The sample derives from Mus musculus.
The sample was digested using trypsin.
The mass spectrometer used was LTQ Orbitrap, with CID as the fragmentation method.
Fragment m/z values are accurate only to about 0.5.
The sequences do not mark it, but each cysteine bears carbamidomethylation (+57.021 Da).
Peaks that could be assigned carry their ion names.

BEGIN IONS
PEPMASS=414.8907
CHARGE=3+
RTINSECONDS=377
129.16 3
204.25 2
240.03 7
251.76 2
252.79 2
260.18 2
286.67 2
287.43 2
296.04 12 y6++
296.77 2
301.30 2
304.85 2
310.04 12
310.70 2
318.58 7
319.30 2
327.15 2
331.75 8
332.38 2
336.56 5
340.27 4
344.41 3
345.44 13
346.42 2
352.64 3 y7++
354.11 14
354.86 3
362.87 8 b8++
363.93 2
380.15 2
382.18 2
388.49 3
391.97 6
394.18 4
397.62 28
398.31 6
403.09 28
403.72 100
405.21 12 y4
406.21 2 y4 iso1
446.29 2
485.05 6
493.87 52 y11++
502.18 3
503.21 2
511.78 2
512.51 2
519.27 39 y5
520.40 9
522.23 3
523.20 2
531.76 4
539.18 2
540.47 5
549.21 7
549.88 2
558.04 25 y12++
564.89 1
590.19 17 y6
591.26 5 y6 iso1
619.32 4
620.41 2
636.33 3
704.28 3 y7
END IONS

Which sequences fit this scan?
{"KKPGAGNANSNGK": 0.99}